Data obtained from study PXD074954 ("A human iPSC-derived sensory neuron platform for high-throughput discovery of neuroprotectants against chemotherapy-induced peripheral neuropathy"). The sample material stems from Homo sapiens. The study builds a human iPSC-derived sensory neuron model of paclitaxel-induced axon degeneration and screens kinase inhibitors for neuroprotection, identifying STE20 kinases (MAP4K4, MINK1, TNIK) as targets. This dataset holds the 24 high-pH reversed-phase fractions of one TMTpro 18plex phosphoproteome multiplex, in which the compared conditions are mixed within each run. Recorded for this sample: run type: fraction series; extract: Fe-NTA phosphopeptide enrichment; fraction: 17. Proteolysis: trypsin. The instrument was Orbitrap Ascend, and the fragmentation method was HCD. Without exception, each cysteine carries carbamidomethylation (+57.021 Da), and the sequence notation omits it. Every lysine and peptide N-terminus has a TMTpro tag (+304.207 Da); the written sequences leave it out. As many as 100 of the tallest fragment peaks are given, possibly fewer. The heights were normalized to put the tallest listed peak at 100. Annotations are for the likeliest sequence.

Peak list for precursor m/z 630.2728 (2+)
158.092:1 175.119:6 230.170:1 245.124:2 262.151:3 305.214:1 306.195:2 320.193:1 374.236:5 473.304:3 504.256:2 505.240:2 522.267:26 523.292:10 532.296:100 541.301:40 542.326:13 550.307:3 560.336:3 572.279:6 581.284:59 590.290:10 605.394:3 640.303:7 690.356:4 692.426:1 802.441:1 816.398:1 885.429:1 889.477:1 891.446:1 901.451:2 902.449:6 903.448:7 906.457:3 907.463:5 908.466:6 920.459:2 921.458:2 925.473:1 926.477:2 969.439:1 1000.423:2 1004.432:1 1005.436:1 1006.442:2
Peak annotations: 581.284 -> prec-H3PO4++, 522.267 -> y4, 640.303 -> b3-H3PO4, 175.119 -> y1, 690.356 -> y6-H3PO4, 262.151 -> y2, 473.304 -> b2-H3PO4, 504.256 -> y4-H2O, 245.124 -> y2-NH3, 505.240 -> y4-NH3, 158.092 -> y1-NH3, 305.214 -> whole tag
ID: S[+79.9663]VS[+79.9663]PYSR
Reliability: 99%
Calculated mass: 1258.5321 Da
Explained intensity: 32%
Backbone bonds with an ion: 3 of 6
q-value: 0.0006
Protein match: Cyclin-dependent kinase 12 (CDK12, Q9NYV4)
Location: 301-307
Organism: Homo sapiens
Observed mass: 1258.531 Da
Stretches of unproven order: S1-S3, P4-Y5